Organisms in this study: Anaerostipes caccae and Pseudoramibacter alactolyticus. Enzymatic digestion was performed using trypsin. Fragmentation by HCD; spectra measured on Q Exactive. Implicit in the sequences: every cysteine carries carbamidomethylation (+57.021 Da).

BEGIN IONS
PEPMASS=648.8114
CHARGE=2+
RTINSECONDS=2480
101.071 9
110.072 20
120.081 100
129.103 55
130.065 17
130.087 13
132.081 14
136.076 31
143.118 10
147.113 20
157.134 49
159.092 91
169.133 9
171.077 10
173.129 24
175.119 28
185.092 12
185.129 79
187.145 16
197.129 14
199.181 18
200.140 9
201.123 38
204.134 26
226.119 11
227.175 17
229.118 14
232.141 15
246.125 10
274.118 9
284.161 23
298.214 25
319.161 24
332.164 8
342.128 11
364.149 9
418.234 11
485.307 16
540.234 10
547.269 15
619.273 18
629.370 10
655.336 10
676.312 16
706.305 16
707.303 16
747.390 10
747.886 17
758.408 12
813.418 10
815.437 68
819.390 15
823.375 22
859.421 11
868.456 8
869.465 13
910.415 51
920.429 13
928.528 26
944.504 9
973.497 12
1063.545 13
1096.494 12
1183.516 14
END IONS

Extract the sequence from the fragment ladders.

Precursor m/z 648.8114, charge 2+, neutral mass 1295.608 Da.

y ions: C-terminus first, starting mass water plus a proton (19.018):
y1 147.113: +128.095 = K
y2 204.134: +57.021 = G
y3 319.161: +115.027 = D
y4 418.234: +99.073 = V
y5 547.269: +129.035 = E
y6 676.312: +129.043 = E
y7 823.375: +147.063 = F
y8 910.415: +87.040 = S
y9 1096.494: +186.079 = W
y10 1183.516: +87.022 = S
Subtract the last y ion from the whole peptide (MH+): 113.10 = L/I

LSWSFEEVDGK matches; calculated mass 1295.603 Da. Telling L from I takes more than these masses.

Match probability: 0.99
Marked peaks:
147.113 → y1
204.134 → y2
319.161 → y3
418.234 → y4
547.269 → y5
676.312 → y6
823.375 → y7
910.415 → y8
1096.494 → y9
1183.516 → y10
201.123 → b2
129.103 → y1-H2O
130.087 → y1-NH3
540.234 → y9-NH3²⁺
173.129 → a2
364.149 → SFE internal
120.081 → immonium F
159.092 → immonium W